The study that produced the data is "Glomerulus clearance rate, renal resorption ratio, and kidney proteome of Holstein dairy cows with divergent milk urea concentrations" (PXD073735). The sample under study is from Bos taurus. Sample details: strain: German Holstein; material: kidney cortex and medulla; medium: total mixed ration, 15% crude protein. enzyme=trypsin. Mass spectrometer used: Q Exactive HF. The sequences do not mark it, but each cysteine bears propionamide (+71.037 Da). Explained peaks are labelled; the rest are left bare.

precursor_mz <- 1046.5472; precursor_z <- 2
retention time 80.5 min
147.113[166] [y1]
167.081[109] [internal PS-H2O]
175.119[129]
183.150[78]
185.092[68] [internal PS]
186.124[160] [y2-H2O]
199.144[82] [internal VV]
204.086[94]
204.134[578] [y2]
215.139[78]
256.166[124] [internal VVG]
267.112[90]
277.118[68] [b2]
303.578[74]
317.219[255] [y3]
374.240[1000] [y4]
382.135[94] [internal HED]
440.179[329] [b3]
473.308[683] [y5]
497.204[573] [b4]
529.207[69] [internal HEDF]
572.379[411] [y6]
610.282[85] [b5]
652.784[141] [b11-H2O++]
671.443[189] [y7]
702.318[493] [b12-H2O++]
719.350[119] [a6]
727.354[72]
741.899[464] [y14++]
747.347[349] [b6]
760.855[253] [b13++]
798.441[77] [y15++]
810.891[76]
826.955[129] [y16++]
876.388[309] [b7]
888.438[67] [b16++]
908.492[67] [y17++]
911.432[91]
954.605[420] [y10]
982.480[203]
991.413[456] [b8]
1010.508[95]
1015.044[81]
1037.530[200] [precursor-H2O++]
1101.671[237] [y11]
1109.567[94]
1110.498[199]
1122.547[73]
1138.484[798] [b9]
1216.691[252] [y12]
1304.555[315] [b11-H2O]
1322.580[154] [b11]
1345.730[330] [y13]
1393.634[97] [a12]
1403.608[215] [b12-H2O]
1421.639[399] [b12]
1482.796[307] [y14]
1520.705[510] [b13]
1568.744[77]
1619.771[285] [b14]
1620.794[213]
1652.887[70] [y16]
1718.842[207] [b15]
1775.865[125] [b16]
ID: (fo)-TFYGLHEDFPSVVVVGLGK, 0.70 / T(fo)FYGLHEDFPSVVVVGLGK, 0.05
Positional isomers that this scan does not fully resolve.